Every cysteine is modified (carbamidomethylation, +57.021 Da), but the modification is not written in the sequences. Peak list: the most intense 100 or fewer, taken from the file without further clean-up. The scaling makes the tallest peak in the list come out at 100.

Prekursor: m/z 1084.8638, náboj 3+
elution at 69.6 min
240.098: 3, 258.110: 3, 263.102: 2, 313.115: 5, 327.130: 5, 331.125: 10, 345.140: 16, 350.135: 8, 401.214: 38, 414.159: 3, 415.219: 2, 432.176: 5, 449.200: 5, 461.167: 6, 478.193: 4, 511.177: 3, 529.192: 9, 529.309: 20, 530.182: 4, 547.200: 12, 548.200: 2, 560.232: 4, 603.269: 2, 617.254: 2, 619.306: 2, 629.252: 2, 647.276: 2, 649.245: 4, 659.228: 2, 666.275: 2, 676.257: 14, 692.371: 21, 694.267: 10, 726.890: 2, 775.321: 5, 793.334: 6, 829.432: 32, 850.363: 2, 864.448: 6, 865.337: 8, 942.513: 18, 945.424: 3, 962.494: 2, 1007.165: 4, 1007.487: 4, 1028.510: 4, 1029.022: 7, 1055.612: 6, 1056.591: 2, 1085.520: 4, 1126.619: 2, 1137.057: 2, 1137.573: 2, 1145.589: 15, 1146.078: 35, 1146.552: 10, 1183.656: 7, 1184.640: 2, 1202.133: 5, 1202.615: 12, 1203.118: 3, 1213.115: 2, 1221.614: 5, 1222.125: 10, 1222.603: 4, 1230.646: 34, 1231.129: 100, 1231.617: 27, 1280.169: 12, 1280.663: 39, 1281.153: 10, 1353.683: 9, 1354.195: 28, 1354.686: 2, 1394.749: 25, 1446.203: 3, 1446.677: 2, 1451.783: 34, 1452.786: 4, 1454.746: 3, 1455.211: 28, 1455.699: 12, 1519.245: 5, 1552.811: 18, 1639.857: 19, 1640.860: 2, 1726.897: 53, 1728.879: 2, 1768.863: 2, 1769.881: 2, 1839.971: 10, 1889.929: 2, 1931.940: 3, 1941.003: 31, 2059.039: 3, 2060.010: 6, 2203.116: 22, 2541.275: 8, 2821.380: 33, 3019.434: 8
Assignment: SEQSDFVGLSFDTISSTGPNGAIIHYKPER [confident, 99%]
PTMs: none; Elemental formula: C143H218N38O49; Calculated monoisotopic mass: 3251.5735 Da; Precursor error: -1.2 ppm; Matched intensity: 68%; Bonds covered: 24 of 29; Protein: Probable Xaa-Pro aminopeptidase P (SMACR_08089, A0A8S8ZKU6); Taxon: Sordaria macrospora; Observed mass: 3251.570 Da; Residues whose order the peaks leave open: S1-Q3, P19-N20, P28-R30
Annotation:
* 240.098 = internal-EQ-H2O
* 258.110 = internal-EQ
* 263.102 = internal-DF
* 313.115 = internal-QSD-H2O
* 327.130 = b3-H2O
* 331.125 = internal-QSD
* 345.140 = b3
* 350.135 = internal-SDF
* 401.214 = y3
* 414.159 = b4-H2O
* 415.219 = y6^2+
* 432.176 = b4
* 449.200 = internal-SDFV
* 478.193 = internal-QSDF
* 529.192 = b5-H2O
* 529.309 = y4
* 530.182 = b5-NH3
* 547.200 = b5
* 548.200 = b5 13C
* 666.275 = a6
* 676.257 = b6-H2O
* 692.371 = y5
* 694.267 = b6
* 775.321 = b7-H2O
* 793.334 = b7
* 829.432 = y6
* 850.363 = b8
* 942.513 = y7
* 945.424 = b9-H2O
* 962.494 = y18-NH3^2+
* 1028.510 = y19^2+
* 1055.612 = y8
* 1126.619 = y9
* 1137.057 = y21-NH3^2+
* 1145.589 = y21^2+
* 1183.656 = y10
* 1202.133 = y22^2+
* 1221.614 = y23-H2O^2+
* 1222.125 = y23-NH3^2+
* 1230.646 = y23^2+
* 1280.169 = y24^2+
* 1280.663 = y11-NH3
* 1353.683 = y25^2+
* 1354.195 = y25^2+ 13C
* 1354.686 = y25^2+ 13C2
* 1394.749 = y12
* 1446.203 = y27-NH3^2+
* 1451.783 = y13
* 1452.786 = y13 13C
* 1454.746 = y27^2+
* 1552.811 = y14
* 1639.857 = y15
* 1640.860 = y15 13C
* 1726.897 = y16
* 1839.971 = y17
* 1941.003 = y18
* 2203.116 = y20
* 2541.275 = y24-H2O
* 2821.380 = y26
* 3019.434 = y28-NH3

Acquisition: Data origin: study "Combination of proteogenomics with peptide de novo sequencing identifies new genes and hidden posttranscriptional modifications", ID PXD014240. The biological source of the sample is Sordaria macrospora. Recorded for this sample: strain: R19027 (wild type); genotype: wild type; genome: PRJNA391581; material: mycelium; time: 7 days; medium: BMM liquid medium; method: trypsin digestion, pH 8. Protease: trypsin.